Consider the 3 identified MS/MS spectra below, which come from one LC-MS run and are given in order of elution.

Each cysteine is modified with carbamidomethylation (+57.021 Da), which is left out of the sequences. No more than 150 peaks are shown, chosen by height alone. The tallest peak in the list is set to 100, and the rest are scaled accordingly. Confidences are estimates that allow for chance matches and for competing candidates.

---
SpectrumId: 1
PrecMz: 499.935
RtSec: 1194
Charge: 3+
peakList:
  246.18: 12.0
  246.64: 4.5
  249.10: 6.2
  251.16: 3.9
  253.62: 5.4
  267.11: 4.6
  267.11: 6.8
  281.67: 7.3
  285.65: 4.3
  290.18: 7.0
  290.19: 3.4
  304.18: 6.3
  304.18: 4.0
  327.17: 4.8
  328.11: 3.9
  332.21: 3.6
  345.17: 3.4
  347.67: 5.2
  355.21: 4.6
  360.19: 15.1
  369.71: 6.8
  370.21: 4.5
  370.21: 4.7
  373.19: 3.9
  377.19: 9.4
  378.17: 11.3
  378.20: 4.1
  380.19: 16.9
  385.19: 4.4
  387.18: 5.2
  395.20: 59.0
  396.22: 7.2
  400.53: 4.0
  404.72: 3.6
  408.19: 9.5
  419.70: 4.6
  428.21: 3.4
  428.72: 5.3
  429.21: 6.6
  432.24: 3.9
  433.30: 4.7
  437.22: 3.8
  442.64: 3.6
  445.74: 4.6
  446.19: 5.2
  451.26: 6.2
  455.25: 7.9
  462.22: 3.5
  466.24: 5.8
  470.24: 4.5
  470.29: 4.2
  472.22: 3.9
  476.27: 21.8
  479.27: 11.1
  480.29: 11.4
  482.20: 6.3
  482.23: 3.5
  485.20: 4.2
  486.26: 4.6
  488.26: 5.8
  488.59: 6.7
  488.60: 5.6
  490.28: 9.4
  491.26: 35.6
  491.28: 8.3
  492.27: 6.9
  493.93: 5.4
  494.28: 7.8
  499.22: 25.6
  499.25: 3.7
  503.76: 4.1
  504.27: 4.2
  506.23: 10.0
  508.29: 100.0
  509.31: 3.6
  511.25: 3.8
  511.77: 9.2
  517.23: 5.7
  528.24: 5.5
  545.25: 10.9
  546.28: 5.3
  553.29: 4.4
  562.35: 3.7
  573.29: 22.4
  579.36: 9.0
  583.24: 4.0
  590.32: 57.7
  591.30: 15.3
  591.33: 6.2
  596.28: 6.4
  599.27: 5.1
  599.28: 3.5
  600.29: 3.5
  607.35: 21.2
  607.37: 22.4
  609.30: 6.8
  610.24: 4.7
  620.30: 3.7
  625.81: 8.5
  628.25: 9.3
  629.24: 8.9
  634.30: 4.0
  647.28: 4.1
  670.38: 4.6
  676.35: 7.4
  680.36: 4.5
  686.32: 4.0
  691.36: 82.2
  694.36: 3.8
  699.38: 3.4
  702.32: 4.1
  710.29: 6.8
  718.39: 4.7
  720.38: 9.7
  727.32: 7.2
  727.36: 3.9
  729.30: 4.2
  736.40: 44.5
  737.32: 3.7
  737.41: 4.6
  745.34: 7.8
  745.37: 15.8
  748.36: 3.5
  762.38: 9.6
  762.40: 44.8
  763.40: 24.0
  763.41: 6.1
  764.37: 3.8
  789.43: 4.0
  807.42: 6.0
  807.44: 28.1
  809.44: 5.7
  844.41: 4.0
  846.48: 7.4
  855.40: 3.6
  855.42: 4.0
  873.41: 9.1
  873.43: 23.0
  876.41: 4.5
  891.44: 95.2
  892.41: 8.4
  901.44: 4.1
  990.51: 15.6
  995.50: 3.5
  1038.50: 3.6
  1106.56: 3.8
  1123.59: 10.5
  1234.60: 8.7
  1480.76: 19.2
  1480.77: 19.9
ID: KEHLVEATNTEVK, probability 99%
Calculated monoisotopic mass: 1496.7835 Da | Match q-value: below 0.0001
Fragment assignments:
y2: 246.18
y4: 476.27
y5: 590.32
y6: 691.36
y7: 762.40
y8: 891.44
y9: 990.51
b3: 395.20
b4: 508.29
b5: 607.35
b5 2+: 304.18
b6: 736.40
b7: 807.44
b9 2+: 511.77
b10: 1123.59
b12 2+: 676.35
y5-NH3: 573.29
y7-NH3: 745.37
y7-NH3 2+: 373.19
y8-H2O: 873.43
y8-H2O 2+: 437.22
b3-H2O: 377.19
b3-NH3: 378.17
b4-H2O: 490.28
b4-NH3: 491.26
b6-H2O: 718.39
b6-NH3 2+: 360.19
b7-H2O: 789.43
b8-H2O 2+: 445.74
b10-NH3: 1106.56
b10-H2O 2+: 553.29
b11-H2O: 1234.60
a4: 480.29
a5: 579.36
p-H2O 3+: 493.93
internal EH-H2O: 249.10
internal EH: 267.11
internal EHL: 380.19
internal TNTE: 446.19

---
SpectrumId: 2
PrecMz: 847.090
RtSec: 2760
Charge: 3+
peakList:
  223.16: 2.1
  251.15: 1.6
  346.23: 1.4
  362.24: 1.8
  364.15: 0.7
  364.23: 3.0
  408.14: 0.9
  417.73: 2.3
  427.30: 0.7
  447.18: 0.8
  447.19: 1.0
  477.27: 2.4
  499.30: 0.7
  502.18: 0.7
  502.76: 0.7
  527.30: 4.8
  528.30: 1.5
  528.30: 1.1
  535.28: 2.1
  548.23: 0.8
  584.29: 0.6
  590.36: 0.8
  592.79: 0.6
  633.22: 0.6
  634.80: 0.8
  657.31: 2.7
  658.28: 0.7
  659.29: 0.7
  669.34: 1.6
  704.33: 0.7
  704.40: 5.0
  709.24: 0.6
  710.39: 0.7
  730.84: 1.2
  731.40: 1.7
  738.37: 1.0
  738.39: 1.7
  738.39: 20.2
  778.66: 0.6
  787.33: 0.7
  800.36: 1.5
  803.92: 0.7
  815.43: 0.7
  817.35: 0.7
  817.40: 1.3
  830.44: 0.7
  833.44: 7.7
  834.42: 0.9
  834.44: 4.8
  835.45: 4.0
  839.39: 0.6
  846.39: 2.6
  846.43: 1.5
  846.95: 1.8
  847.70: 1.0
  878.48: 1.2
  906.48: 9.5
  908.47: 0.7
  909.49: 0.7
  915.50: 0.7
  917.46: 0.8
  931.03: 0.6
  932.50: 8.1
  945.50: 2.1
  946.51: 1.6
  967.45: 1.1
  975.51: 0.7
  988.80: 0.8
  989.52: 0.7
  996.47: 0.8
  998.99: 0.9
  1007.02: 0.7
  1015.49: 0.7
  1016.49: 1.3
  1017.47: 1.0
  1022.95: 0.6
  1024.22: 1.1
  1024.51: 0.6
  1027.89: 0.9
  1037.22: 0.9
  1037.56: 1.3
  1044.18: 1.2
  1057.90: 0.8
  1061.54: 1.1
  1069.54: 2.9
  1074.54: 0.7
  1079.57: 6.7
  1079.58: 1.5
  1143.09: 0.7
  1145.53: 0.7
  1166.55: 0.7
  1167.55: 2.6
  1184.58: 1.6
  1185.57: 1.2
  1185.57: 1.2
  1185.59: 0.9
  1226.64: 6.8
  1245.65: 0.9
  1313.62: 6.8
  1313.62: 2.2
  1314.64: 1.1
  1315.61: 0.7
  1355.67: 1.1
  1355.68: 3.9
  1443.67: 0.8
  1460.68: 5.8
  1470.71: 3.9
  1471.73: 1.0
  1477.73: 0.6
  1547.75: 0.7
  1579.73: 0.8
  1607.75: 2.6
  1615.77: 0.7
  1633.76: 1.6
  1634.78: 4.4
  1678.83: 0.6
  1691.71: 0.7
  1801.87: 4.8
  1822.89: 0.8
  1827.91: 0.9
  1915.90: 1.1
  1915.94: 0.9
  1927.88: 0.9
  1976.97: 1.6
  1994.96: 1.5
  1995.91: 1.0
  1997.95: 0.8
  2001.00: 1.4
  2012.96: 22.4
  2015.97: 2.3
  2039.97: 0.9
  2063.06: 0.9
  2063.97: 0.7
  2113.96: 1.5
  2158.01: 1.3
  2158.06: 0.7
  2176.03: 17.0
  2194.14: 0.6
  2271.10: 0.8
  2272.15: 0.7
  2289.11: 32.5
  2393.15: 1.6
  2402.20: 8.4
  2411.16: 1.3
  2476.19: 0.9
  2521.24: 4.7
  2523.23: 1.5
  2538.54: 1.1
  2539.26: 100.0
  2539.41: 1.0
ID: HIIYPNPAYDEFFVENIDKSK, probability 99%
Calculated monoisotopic mass: 2538.2431 Da | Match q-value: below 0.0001
Fragment assignments:
y3: 362.24
y4: 477.27
y5: 590.36
y6: 704.40
y7: 833.44
y8: 932.50
y9: 1079.57
y10: 1226.64
y11: 1355.68
y12: 1470.71
y13: 1633.76
y13 2+: 817.40
y15: 1801.87
y16: 1915.90
y17: 2012.96
y18: 2176.03
y19: 2289.11
y20: 2402.20
b2: 251.15
b3: 364.23
b4: 527.30
b6: 738.39
b8: 906.48
b9: 1069.54
b9 2+: 535.28
b10: 1184.58
b10 2+: 592.79
b11: 1313.62
b11 2+: 657.31
b12: 1460.68
b12 2+: 730.84
b13: 1607.75
b20: 2393.15
y7-H2O: 815.43
y11-H2O 2+: 669.34
y13-H2O: 1615.77
y17-H2O: 1994.96
y17-NH3: 1995.91
y18-H2O: 2158.01
y19-H2O: 2271.10
b3-H2O: 346.23
b10-H2O: 1166.55
b10-NH3: 1167.55
b10-NH3 2+: 584.29
b12-NH3: 1443.67
a2: 223.16
a4: 499.30
a8: 878.48
p: 2539.26
internal PAYD: 447.19
internal PNPAYD: 658.28
b4 isotope: 528.30
b4 isotope: 528.30
y7 isotope: 834.44
y7 2nd isotope: 835.45
b10 isotope: 1185.59

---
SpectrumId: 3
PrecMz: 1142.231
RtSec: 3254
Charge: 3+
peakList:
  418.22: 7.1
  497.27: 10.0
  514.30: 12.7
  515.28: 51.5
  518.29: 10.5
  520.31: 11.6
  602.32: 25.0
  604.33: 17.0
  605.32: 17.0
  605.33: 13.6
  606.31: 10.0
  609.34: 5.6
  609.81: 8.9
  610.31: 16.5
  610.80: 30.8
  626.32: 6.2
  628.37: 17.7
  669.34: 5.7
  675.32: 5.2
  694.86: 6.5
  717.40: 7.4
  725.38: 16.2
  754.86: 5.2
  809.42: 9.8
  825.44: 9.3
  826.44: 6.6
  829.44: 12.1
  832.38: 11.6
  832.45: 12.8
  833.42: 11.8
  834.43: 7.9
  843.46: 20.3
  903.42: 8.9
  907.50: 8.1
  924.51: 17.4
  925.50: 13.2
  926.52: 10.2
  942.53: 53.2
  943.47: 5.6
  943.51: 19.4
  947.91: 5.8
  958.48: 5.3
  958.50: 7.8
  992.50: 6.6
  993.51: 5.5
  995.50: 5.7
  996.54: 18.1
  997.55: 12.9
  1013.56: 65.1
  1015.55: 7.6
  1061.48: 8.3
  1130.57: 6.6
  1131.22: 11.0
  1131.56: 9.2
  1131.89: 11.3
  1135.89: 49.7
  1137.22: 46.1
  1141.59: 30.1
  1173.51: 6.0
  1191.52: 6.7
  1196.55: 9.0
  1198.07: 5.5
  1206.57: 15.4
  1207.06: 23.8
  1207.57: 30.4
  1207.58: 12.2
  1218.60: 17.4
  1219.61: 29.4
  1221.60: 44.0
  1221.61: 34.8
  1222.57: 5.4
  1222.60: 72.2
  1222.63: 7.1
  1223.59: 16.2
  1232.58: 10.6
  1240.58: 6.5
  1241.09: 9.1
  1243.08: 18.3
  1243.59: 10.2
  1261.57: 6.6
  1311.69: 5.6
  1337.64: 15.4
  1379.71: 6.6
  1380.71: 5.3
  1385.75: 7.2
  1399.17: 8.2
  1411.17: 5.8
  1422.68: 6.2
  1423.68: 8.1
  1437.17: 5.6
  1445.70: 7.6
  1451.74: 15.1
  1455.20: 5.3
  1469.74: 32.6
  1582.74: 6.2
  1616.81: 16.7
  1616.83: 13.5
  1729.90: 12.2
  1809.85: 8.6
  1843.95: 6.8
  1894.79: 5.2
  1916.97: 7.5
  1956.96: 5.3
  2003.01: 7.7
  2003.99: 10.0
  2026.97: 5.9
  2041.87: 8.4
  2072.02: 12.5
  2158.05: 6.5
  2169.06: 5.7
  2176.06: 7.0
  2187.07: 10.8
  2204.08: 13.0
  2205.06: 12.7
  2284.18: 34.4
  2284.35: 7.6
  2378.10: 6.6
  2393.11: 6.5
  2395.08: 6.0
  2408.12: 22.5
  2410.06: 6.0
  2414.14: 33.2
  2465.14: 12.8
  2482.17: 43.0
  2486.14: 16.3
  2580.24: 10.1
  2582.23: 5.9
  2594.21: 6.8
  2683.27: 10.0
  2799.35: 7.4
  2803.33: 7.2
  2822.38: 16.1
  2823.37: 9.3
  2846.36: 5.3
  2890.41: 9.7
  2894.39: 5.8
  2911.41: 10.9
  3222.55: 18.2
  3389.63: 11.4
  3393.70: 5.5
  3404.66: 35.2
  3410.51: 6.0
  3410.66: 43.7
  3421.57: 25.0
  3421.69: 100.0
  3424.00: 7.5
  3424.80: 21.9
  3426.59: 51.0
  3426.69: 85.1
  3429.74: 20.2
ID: ISNSILNTVAPNSSAFIDASSNPEYNLSTNVGK, probability 90%
Calculated monoisotopic mass: 3423.6794 Da | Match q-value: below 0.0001
Fragment assignments:
y5: 518.29
y6: 605.32
y8: 832.45
y11: 1221.61
y13: 1422.68
y19: 2026.97
y23 2+: 1206.57
y25: 2582.23
y26: 2683.27
y27 2+: 1399.17
b5: 515.28
b6: 628.37
b8: 843.46
b9: 942.53
b10: 1013.56
b13: 1311.69
b15: 1469.74
b16: 1616.83
b17: 1729.90
b20: 2003.01
b22: 2204.08
y23-NH3: 2395.08
y23-NH3 2+: 1198.07
y24-H2O: 2465.14
b5-H2O: 497.27
b7-NH3: 725.38
b8-H2O: 825.44
b9-H2O: 924.51
b9-NH3: 925.50
b10-NH3: 996.54
b15-H2O: 1451.74
b21-H2O: 2072.02
b22-NH3: 2187.07
b27-NH3: 2803.33
b28-NH3: 2890.41
b8-H2O isotope: 826.44
b10-NH3 isotope: 997.55
y13 isotope: 1423.68

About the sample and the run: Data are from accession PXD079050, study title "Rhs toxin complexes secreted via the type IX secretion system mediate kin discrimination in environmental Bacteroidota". Derived from Chryseobacterium nematophagum. Sample details: material: culture supernatant (secreted proteins); genotype: wild type; time: overnight culture; extract: TCA precipitation. Digested with trypsin. What were the spectra measured on? timsTOF HT.